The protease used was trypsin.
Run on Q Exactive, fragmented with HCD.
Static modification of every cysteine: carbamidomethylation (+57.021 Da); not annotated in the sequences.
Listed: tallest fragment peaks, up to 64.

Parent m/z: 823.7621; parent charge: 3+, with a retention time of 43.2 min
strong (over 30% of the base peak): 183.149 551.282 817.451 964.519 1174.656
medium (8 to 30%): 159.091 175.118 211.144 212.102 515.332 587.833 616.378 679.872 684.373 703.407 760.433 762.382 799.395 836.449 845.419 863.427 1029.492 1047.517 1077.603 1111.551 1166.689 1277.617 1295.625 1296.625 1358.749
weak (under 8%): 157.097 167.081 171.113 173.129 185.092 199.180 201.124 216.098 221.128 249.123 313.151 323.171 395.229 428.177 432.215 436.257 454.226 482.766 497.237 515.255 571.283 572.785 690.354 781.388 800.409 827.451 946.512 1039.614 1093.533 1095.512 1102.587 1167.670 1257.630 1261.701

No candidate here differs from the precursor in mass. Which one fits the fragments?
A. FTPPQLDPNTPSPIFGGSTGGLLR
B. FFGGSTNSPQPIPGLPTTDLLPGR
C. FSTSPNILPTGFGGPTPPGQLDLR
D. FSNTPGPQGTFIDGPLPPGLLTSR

FTPPQLDPNTPSPIFGGSTGGLLR, candidate A. How many b and y ions match? 20 for A, 1 for B, 1 for C and 1 for D.

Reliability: almost certain
Identified fragments: {"157.097": "internal-PS-CO", "167.081": "internal-PS-H2O", "171.113": "internal-GL", "175.118": "y1", "183.149": "internal-PI-CO", "185.092": "internal-PS", "211.144": "internal-PI", "212.102": "internal-PN", "216.098": "internal-NT", "221.128": "a2", "249.123": "b2", "313.151": "internal-PNT", "323.171": "internal-PPQ", "395.229": "internal-PSPI", "428.177": "internal-DPNT", "436.257": "internal-PPQL", "454.226": "internal-PQLD", "482.766": "y10^2+", "497.237": "internal-PNTPS", "515.332": "y5", "551.282": "internal-PPQLD", "571.283": "b5", "587.833": "y12^2+", "616.378": "y6", "679.872": "y14^2+", "684.373": "b6", "703.407": "y7", "760.433": "y8", "781.388": "b7-H2O", "799.395": "b7", "817.451": "y9", "946.512": "y10-H2O", "964.519": "y10", "1077.603": "y11", "1093.533": "b10-H2O", "1102.587": "y22-NH3^2+", "1111.551": "b10", "1174.656": "y12", "1261.701": "y13", "1277.617": "b12-H2O", "1295.625": "b12", "1296.625": "b12 13C", "1358.749": "y14"}